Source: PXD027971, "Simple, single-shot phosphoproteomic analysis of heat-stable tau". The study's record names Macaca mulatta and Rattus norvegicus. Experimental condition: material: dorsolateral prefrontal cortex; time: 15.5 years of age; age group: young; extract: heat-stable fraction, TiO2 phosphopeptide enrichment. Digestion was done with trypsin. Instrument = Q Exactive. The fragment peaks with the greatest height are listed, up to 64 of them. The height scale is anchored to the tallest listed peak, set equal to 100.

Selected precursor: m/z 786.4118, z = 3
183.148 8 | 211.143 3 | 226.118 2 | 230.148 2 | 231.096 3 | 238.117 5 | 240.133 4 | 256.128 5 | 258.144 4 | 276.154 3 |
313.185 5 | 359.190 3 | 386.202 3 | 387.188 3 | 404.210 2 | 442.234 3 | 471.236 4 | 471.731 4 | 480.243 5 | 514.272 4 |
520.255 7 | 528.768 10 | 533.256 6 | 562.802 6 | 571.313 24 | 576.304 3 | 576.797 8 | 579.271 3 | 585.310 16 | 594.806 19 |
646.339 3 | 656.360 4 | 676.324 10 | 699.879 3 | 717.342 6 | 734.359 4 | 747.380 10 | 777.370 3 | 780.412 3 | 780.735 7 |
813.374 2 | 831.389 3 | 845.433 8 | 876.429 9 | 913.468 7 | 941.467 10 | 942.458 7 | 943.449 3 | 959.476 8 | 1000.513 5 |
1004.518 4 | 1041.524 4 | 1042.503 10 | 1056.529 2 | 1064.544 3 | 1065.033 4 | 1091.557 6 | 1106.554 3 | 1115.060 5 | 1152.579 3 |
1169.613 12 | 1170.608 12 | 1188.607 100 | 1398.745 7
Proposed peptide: IWYYSTKVQLAELIDC[+57.0215]LNK
Confidence: unlikely, 35%
Could also be: other, likely, 65%
Observed mass: 2356.214 Da
Ion assignments: y8 = 1004.52, y10 +LA = 1188.61, y10^2 = 594.81, b7 = 942.46, b7^2 = 471.73, b8 +V = 1041.52, b9 +Q = 1169.61, b9^2 = 585.31, y10-H2O = 1170.61, y12-NH3 = 1398.75, y12-NH3^2 = 699.88, b9-NH3 = 1152.58, b9-H2O^2 = 576.30, b9-NH3^2 = 576.80, precursor-H2O^3 = 780.41, precursor-NH3^3 = 780.74, internal TK = 230.15, internal ELID = 471.24